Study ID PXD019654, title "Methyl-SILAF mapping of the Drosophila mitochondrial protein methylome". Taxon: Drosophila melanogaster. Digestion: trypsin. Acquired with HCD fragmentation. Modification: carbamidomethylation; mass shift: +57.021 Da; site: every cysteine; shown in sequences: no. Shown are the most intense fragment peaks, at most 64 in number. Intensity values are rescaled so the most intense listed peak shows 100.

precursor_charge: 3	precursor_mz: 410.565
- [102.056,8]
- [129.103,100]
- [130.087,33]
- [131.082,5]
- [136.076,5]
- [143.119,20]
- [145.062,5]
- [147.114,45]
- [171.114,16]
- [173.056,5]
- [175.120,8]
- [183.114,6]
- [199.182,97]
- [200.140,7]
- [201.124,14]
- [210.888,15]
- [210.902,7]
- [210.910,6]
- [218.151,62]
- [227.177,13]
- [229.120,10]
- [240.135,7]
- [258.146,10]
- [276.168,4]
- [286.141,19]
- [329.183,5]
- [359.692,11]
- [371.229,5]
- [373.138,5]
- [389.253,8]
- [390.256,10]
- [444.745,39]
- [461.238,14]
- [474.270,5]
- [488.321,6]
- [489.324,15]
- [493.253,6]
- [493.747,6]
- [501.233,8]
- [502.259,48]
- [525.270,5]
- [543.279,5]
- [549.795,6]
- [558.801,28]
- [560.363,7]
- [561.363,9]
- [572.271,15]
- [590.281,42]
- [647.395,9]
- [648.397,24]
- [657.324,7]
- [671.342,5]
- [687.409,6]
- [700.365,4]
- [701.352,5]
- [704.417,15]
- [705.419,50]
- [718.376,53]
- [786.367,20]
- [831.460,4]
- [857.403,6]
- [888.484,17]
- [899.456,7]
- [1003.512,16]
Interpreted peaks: 147.114 is y1; 218.151 is y2; 461.238 is y4; 590.281 is y5; 718.376 is y6; 359.692 is y6²⁺; 831.460 is y7; 888.484 is y8; 444.745 is y8²⁺; 1003.512 is y9; 502.259 is y9²⁺; 558.801 is y10²⁺; 227.177 is b2; 129.103 is y1-H2O; 130.087 is y1-NH3; 200.140 is y2-H2O; 201.124 is y2-NH3; 329.183 is y3-H2O; 572.271 is y5-H2O; 700.365 is y6-H2O; 701.352 is y6-NH3; 493.253 is y9-H2O²⁺; 493.747 is y9-NH3²⁺; 549.795 is y10-H2O²⁺; 199.182 is a2; 143.119 is internal GL-CO; 145.062 is internal DG-CO; 171.114 is internal GL; 173.056 is internal DG; 229.120 is internal ID; 240.135 is internal KE-H2O; 258.146 is internal KE; 286.141 is internal IDG; 371.229 is internal LKE; 373.138 is internal ENE; 501.233 is internal KENE; 102.056 is Imm-E
Putative peptide: IIDGLKENEAK (almost certain)
Mods: none
Formula: C53H92N14O19
Explained intensity: 74%
Source protein: GEO07753p1 (Dmel\CG11151, Q9VY92)
Residues: 12-22
Organism: Drosophila melanogaster
Order taken from the database: N8-E9